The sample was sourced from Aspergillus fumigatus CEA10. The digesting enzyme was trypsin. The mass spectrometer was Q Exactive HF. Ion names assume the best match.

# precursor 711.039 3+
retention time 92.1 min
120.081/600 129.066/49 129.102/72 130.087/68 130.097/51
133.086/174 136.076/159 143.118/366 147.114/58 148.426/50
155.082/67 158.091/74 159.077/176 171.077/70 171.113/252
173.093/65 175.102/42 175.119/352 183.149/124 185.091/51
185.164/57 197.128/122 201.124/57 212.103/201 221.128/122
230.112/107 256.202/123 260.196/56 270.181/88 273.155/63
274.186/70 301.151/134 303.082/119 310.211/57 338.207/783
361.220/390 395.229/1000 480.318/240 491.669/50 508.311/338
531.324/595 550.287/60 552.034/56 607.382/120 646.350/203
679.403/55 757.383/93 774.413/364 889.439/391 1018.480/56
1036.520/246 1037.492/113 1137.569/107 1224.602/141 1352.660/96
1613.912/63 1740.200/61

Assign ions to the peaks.
m/z 175.119: y1
m/z 274.186: y2
m/z 361.220: y3
m/z 531.324: y5
m/z 646.350: y6
m/z 774.413: y7
m/z 889.439: y8
m/z 1036.520: y9
m/z 1137.569: y10
m/z 1224.602: y11
m/z 1352.660: y13
m/z 338.207: b3
m/z 395.229: b4
m/z 508.311: b5
m/z 607.382: b6
m/z 158.091: y1-NH3
m/z 757.383: y7-NH3
m/z 1018.480: y9-H2O
m/z 197.128: a2
m/z 310.211: a3
m/z 480.318: a5
m/z 129.066: internal GA
m/z 143.118: internal LG-CO
m/z 155.082: internal AT-H2O
m/z 159.077: internal TG
m/z 171.113: internal LG
m/z 173.093: internal AT
m/z 201.124: internal IS
m/z 212.103: internal ATG-H2O
m/z 230.112: internal ATG
m/z 270.181: internal GIV
m/z 301.151: internal ATGA
m/z 120.081: immonium F

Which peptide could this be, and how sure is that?
  [Gln->pyro-Glu]-QILGIVATGASTFDQDGISVR | very high

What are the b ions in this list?
b3, b4, b5 and b6.

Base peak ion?
It is b4 at m/z 395.229: the first 4 residues (QILG), charge 1+.

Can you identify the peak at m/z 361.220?
m/z 361.220 represents y3, namely the last 3 residues (SVR), charge 1+.

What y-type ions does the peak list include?
y1, y2, y3, y5, y6, y7, y8, y9, y10, y11 and y13.